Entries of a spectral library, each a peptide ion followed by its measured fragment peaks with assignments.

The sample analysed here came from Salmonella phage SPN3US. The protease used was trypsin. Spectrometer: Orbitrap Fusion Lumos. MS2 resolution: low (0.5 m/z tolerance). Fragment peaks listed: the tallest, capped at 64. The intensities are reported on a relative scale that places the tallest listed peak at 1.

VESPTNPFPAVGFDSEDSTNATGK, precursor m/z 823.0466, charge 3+
```
1214.64 1.00
169.12 0.74
268.18 0.56
332.17 0.43
403.26 0.41
1213.67 0.35
120.13 0.34 (F immonium)
773.46 0.32 (b15++)
197.21 0.28
793.40 0.27 (y8+)
607.70 0.26
689.41 0.21
628.28 0.21 (b6+)
1009.46 0.19 (y10+)
136.12 0.18
404.29 0.18
431.23 0.18
229.15 0.16 (b2+)
678.30 0.16 (y7+)
872.39 0.15 (b8+)
204.23 0.15 (y2+)
313.19 0.14
141.12 0.14
305.19 0.14 (y3+)
201.17 0.14 (a2+)
129.14 0.14 (y1-H2O+)
269.25 0.13
1124.53 0.13 (y11+)
490.32 0.13 (y5+)
175.22 0.13
791.21 0.13
217.12 0.12
738.40 0.12
798.39 0.12 (y16++)
432.34 0.11
413.32 0.11 (b4+)
199.10 0.11
922.43 0.11 (y9+)
147.13 0.11 (y1+)
333.19 0.11
170.10 0.11
316.22 0.11 (b3+)
1040.55 0.11 (b10+)
376.25 0.11 (y4+)
739.47 0.10
1016.48 0.10
587.31 0.09
625.44 0.09
245.14 0.09
644.35 0.09
304.29 0.08
382.23 0.08
901.46 0.08
295.23 0.08
171.17 0.08
599.17 0.08
391.29 0.08
591.46 0.08 (y6+)
583.44 0.08
400.21 0.08
422.53 0.08
429.25 0.08
1215.52 0.08
476.25 0.07
```
Probability correct: 99%